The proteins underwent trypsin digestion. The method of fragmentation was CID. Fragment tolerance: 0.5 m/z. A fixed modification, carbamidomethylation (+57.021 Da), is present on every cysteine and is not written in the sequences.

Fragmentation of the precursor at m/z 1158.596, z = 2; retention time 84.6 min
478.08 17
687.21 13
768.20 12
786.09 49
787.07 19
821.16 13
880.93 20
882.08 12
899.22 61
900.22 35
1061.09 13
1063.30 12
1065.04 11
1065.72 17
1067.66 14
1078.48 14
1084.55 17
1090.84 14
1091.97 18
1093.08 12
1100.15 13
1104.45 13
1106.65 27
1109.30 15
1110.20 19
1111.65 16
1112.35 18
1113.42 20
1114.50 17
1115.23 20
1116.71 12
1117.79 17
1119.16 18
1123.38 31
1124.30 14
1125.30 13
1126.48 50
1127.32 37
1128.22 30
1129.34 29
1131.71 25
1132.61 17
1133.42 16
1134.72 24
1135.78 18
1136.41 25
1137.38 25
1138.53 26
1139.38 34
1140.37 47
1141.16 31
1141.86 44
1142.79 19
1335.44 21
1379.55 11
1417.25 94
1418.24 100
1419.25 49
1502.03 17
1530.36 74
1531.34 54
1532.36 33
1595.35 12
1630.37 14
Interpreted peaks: 478.08 is y4; 821.16 is y7 +VED; 1104.45 is y10 +AVL; 1417.25 is y13 +PTD; 1530.36 is y14 +L; 687.21 is b6; 786.09 is b7 +V; 899.22 is b8 +L; 768.20 is b7-H2O; 787.07 is b7 M+1; 900.22 is b8 M+1; 1418.24 is y13 M+1; 1531.34 is y14 M+1
Candidate: TDEDLLVLPTDAVLVEDPSFK
P(correct): 90%
Alternatives: none close
Modified residues: none | Bond coverage: 6 of 20 | Neutral mass: 2315.177 Da | Order taken from the database: T1-L6, P9-D11, A12-L14, V15-D17, P18-K21